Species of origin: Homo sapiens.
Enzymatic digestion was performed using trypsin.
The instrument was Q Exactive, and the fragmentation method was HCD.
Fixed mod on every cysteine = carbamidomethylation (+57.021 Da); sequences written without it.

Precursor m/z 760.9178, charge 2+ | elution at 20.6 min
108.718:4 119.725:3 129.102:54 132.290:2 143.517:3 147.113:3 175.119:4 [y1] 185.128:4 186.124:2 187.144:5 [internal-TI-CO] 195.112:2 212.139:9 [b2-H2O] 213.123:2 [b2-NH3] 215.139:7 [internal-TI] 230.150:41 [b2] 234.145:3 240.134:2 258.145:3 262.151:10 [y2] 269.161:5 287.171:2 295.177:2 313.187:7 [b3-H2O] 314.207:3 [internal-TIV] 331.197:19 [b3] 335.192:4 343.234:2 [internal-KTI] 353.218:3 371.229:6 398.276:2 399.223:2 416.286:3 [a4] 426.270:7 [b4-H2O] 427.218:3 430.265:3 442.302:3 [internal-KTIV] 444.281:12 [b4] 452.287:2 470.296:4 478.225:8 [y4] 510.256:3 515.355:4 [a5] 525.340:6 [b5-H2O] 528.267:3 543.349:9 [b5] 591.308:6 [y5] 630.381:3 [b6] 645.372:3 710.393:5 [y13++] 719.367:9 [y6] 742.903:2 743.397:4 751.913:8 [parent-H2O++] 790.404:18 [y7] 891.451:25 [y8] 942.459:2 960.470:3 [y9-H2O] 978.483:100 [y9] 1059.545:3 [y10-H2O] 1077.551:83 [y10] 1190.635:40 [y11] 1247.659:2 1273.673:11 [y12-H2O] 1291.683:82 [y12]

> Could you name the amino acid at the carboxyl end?
R = arginine.

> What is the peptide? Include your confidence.
1) TKTIVSTAQISESR, probability 0.99